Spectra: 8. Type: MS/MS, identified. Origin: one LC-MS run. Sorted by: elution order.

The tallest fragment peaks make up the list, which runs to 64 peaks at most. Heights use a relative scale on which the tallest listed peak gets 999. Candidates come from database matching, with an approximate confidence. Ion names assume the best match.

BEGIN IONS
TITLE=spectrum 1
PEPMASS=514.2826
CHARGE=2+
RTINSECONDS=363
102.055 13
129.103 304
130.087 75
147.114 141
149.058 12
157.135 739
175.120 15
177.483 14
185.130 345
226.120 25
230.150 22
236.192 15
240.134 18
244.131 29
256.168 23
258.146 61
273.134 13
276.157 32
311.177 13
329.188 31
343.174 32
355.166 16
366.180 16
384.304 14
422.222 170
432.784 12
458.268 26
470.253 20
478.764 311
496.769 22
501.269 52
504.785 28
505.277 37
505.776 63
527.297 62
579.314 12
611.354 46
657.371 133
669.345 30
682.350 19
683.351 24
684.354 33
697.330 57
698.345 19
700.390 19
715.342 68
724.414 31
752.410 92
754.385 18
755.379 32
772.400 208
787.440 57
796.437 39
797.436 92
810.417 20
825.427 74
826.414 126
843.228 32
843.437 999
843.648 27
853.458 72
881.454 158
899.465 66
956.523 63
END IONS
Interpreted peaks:
147.114 → y1 +K
276.157 → y2 +E
501.269 → y4 +PQ
657.371 → y5 +R
329.188 → y5++
772.400 → y6 +D
843.437 → y7 +A
422.222 → y7++
956.523 → y8 +L
478.764 → y8++
185.130 → b2 +AL
256.168 → b3 +A
527.297 → b5 +DR
752.410 → b7 +PQ
881.454 → b8 +E
129.103 → y1-H2O
130.087 → y1-NH3
258.146 → y2-H2O
754.385 → y6-H2O
755.379 → y6-NH3
825.427 → y7-H2O
826.414 → y7-NH3
470.253 → y8-NH3++
157.135 → a2
724.414 → a7
853.458 → a8
505.277 → parent-H2O++
226.120 → int PQ
343.174 → int ADR
355.166 → int PQE
102.055 → immonium E
Interpretation: ALADRPQEK (prob. 0.99)
Molecular formula: C43H74N14O15 | Mass error: +4.7 ppm | Cleavages seen: 7 of 8 | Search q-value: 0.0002 | Residues the ladder does not order: P6-Q7

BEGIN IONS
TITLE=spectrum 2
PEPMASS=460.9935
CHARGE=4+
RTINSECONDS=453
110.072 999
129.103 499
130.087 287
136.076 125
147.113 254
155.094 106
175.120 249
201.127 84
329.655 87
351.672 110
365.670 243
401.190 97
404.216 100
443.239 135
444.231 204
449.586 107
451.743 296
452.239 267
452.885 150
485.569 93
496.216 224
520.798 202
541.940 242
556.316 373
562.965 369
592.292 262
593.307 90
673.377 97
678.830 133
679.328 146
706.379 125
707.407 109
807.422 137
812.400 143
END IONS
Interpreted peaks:
147.113 → y1 +K
520.798 → y11++
556.316 → y12++ +A
673.377 → y14++ +PH
496.216 → b4
365.670 → b6++ +PH
401.190 → b7++ +A
678.830 → b13++
452.885 → b13+++
812.400 → b16++ +PLG
541.940 → b16+++
129.103 → y1-H2O
130.087 → y1-NH3
201.127 → y2-NH3
110.072 → immonium H
679.328 → b13++ isotope
Interpretation: HQETPHAGAGRDVPLGAK (prob. 0.90)
Molecular formula: C78H125N27O25 | Mass error: +5.9 ppm | Cleavages seen: 6 of 17 | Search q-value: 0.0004 | Residues the ladder does not order: H1-T4, P5-H6, G8-V13, P14-G16

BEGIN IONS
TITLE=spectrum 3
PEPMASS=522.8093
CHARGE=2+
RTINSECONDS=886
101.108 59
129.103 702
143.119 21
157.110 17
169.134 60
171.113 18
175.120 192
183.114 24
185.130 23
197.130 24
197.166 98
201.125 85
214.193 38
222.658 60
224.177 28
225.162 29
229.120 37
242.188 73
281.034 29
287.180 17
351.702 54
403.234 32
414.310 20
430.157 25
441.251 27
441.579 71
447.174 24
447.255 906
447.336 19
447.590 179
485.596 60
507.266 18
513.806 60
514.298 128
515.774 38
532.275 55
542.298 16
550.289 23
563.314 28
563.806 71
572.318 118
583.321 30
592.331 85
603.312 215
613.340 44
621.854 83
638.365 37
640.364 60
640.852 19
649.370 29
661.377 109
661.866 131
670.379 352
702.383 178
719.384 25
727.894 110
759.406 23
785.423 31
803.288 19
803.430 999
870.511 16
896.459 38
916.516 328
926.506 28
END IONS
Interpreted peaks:
175.120 → y1 +R
403.234 → y3 +LD
532.275 → y4 +E
603.312 → y5 +A
702.383 → y6 +V
803.430 → y7 +T
916.516 → y8 +I
242.188 → b2 +KI
157.110 → y1-H2O
785.423 → y7-H2O
224.177 → b2-H2O
225.162 → b2-NH3
101.108 → a1
214.193 → a2
513.806 → parent-H2O++
514.298 → parent-NH3++
Interpretation: KITVAELDR (prob. 0.99)
Molecular formula: C45H81N13O15 | Mass error: +6.3 ppm | Cleavages seen: 7 of 8 | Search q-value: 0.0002 | Residues the ladder does not order: L7-D8

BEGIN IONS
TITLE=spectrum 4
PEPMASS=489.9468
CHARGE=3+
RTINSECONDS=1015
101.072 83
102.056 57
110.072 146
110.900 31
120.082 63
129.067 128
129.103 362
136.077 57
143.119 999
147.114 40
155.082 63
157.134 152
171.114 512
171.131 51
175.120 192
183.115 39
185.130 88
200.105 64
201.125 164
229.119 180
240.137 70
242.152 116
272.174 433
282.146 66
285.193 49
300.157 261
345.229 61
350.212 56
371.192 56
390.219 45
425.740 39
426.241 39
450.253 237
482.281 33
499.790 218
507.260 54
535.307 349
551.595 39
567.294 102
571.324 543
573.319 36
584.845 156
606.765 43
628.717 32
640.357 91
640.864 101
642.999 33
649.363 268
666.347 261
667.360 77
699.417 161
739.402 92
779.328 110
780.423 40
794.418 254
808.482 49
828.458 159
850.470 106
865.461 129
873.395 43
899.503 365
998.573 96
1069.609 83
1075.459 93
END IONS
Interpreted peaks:
175.120 → y1 +R
345.229 → y3 +LG
571.324 → y5 +PE
699.417 → y6 +K
350.212 → y6++
828.458 → y7 +E
899.503 → y8 +A
450.253 → y8++
998.573 → y9 +V
499.790 → y9++
1069.609 → y10 +A
535.307 → y10++
584.845 → y11++ +V
649.363 → y12++ +E
171.114 → b2 +AV
300.157 → b3 +E
640.357 → y12-H2O++
282.146 → b3-H2O
143.119 → a2
201.125 → int VE-CO
229.119 → int VE
371.192 → int AVAE
102.056 → immonium E
640.864 → y12-H2O++ isotope
Interpretation: AVEVAVAEKPELGR (prob. 0.99)
Molecular formula: C64H110N18O21 | Mass error: +6.3 ppm | Cleavages seen: 10 of 13 | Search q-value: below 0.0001 | Residues the ladder does not order: A1-V2, P10-E11, L12-G13
Likely also present: IAGAVGFSTR/2 at m/z 489.77, with b2 185.130, b3 242.152, y5 567.294, y8 794.418, y9 865.461

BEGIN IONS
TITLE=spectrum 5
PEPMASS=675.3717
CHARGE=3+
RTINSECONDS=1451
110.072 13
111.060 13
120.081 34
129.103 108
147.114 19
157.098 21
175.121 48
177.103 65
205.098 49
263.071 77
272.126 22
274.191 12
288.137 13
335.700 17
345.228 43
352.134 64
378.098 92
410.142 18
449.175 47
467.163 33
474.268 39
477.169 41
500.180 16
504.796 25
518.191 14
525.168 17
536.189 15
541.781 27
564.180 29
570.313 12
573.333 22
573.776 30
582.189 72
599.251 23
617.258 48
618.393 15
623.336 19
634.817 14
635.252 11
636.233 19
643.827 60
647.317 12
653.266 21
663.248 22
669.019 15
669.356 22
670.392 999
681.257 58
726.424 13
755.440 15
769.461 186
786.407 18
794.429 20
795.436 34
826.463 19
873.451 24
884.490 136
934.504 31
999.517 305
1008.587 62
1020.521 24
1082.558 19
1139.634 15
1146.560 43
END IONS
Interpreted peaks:
147.114 → y1 +K
618.393 → y6
755.440 → y7 +H
1008.587 → y10 +PGV
504.796 → y10++
1139.634 → y11 +M
570.313 → y11++
726.424 → y14++ +ALK
826.463 → y16++ +AE
934.504 → y18++ +DT
623.336 → y18+++
157.098 → b2 +GV
272.126 → b3 +D
129.103 → a2
669.356 → parent-H2O+++
110.072 → immonium H
Interpretation: GVDTAEALKMPGVHSVITAK (prob. 0.90)
Molecular formula: C88H150N24O28S | Mass error: +7.9 ppm | Cleavages seen: 9 of 19 | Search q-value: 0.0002 | Residues the ladder does not order: G1-V2, A5-E6, A7-K9, P11-V13, S15-A19
Likely also present: GFM(+15.99)DDVPVEAVR/2 at m/z 675.83, with y1 175.121, b2 205.098, y3 345.228, b3 352.134, b4 467.163, y4 474.268, y5 573.333, b5 582.189, y6 670.392, b6 681.257, y7 769.461, y8 884.490, y9 999.517

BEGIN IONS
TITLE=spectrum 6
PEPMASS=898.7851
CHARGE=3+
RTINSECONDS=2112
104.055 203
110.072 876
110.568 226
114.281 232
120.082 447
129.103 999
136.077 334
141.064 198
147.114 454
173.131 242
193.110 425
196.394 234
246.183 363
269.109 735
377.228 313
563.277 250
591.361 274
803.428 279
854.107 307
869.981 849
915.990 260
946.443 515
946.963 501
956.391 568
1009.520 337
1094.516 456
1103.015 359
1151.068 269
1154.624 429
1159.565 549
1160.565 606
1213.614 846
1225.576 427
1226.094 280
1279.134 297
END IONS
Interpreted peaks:
147.114 → y1 +K
246.183 → y2 +V
377.228 → y3 +M
591.361 → y5 +TI
803.428 → y7 +PD
869.981 → y14++
1213.614 → y20++
1279.134 → y21++ +M
269.109 → b2 +HM
956.391 → b8
1225.576 → b10 +IR
946.443 → b15++
1103.015 → b18++ +PDT
1159.565 → b19++ +I
129.103 → y1-H2O
1094.516 → b18-NH3++
1151.068 → b19-NH3++
104.055 → immonium M
110.072 → immonium H
120.082 → immonium F
Interpretation: HMGEEKEDIRVFSFWPDTIMVK (prob. 0.90)
Molecular formula: C122H184N30O35S2 | Mass error: +13.1 ppm | Cleavages seen: 10 of 21 | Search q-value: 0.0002 | Residues the ladder does not order: G3-D8, I9-R10, V11-W15, P16-D17

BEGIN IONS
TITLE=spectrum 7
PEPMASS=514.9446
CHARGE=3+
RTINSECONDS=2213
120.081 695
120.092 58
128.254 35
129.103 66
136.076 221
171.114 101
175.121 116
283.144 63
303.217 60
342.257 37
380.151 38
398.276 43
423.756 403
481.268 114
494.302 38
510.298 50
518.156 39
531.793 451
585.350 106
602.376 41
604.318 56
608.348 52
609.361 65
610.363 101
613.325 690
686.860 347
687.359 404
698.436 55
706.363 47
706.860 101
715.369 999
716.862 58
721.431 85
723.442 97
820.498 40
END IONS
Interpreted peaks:
175.121 → y1 +R
602.376 → y5
423.756 → y7++ +ML
481.268 → y8++ +D
531.793 → y9++ +T
613.325 → y10++ +Y
686.860 → y11++ +F
715.369 → y12++ +G
171.114 → b2 +LG
585.350 → y5-NH3
698.436 → y6-NH3
604.318 → y10-H2O++
706.363 → y12-H2O++
706.860 → y12-NH3++
120.081 → immonium F
136.076 → immonium Y
687.359 → y11++ isotope
Interpretation: LGFYTDMLSALRR (prob. 0.99)
Molecular formula: C69H111N19O19S | Mass error: +6.2 ppm | Cleavages seen: 8 of 12 | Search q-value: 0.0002 | Residues the ladder does not order: M7-L8, S9-R12
Likely also present: KGVIPDIVINALYK/3 at m/z 514.98, with b4 398.276, y4 494.302, y5 608.348, b6 610.363, y6 721.431, b7 723.442, y7 820.498

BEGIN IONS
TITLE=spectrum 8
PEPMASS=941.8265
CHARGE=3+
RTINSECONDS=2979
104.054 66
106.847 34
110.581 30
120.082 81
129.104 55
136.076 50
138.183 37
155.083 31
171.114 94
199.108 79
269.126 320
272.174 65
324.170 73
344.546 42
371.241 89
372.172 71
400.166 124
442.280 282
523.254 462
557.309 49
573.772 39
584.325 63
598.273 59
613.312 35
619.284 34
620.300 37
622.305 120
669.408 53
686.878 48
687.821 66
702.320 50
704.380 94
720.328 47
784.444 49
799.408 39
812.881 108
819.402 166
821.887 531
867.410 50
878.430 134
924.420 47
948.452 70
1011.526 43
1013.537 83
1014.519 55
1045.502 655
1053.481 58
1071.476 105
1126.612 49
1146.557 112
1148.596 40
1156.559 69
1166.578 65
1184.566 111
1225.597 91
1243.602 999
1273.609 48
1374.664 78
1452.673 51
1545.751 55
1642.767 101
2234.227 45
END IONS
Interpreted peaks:
272.174 → y2 +PR
371.241 → y3 +V
669.408 → y6 +QGL
784.444 → y7 +D
1013.537 → y9 +TQ
1126.612 → y10 +L
619.284 → b11++
1011.526 → b18-H2O++
104.054 → immonium M
136.076 → immonium Y
Interpretation: MGQQQVDAEHLLYALLTQDQGLVPR (prob. 0.90)
Molecular formula: C123H199N35O39S | Mass error: +6.8 ppm | Cleavages seen: 7 of 24 | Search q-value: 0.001 | Residues the ladder does not order: M1-L11, L12-L15, T17-Q18, Q20-L22, P24-R25
Likely also present: GLADSEFFGFLPGNMPTPEDFDAPVR/3 at m/z 942.78, with b2 171.114, y4 442.280, y5 557.309, y6 704.380, y7 819.402, y8 948.452, y9 1045.502, b10 1071.476, b11 1184.566, y11 1243.602, y15 1642.767

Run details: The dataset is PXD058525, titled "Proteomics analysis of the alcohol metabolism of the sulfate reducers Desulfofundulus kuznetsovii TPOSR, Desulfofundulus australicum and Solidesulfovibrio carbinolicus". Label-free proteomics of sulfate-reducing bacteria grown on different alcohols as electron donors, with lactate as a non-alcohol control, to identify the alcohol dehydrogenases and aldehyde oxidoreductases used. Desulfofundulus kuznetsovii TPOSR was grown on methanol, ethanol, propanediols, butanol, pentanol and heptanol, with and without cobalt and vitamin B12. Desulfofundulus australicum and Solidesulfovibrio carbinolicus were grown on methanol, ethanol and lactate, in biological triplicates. Recorded for this sample: material: cells; genotype: wild type; treatment: electron donor: ethanol; dose: 20 mM; medium: sulfate basal medium with cobalt and vitamin B12; time: mid-exponential phase. Digest: trypsin. The measurements used Orbitrap Exploris 480 as the mass spectrometer and HCD for fragmentation.